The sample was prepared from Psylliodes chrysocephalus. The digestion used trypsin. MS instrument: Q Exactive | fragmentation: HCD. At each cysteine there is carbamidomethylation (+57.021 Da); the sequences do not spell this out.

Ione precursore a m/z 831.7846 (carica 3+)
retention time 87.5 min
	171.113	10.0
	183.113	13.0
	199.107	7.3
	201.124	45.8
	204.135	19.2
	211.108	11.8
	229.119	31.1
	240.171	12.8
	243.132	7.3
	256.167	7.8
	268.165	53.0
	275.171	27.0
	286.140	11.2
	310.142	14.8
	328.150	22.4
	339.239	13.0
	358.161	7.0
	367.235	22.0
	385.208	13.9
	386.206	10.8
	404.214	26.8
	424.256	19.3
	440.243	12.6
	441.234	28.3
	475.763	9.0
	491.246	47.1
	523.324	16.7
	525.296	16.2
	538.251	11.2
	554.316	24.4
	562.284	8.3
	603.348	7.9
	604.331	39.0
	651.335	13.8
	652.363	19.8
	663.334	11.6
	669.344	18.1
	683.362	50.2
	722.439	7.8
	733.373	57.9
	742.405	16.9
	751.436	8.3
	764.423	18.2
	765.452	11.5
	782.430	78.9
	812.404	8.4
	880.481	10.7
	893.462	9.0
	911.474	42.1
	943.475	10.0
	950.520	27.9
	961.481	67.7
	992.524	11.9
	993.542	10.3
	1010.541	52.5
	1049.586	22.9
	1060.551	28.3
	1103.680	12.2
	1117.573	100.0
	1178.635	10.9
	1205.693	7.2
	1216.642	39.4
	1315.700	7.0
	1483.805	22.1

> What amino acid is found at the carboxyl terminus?
Lysine, symbol K.

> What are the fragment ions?
171.113 = AV internal; 199.107 = PT internal; 201.124 = a2; 204.135 = y2; 211.108 = b2-H2O; 229.119 = b2; 243.132 = EL internal; 256.167 = VVG internal; 268.165 = VPA internal; 275.171 = y3; 286.140 = GVE internal; 310.142 = PTE-H2O internal; 328.150 = PTE internal; 358.161 = EVE internal; 367.235 = VPAV internal; 385.208 = VGVE internal; 386.206 = y4-H2O; 404.214 = y4; 424.256 = PAVVG internal; 441.234 = PTEL internal; 491.246 = y5; 523.324 = PAVVGV internal; 538.251 = b5-H2O; 554.316 = PTELL internal; 604.331 = y6; 651.335 = b6-H2O; 669.344 = b6; 683.362 = PTELLE internal; 733.373 = y7; 742.405 = y15²⁺; 764.423 = b7-H2O; 782.430 = b7; 893.462 = b8-H2O; 911.474 = b8; 943.475 = y9-H2O; 961.481 = y9; 992.524 = b9-H2O; 1010.541 = b9; 1060.551 = y10; 1117.573 = y11; 1178.635 = b11; 1216.642 = y12; 1315.700 = y13; 1483.805 = y15

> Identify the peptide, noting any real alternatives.
EVPTELLEVPAVVGVEVELSEAGK, 99%

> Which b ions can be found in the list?
b2, b6, b7, b8, b9 and b11.

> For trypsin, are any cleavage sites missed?
None.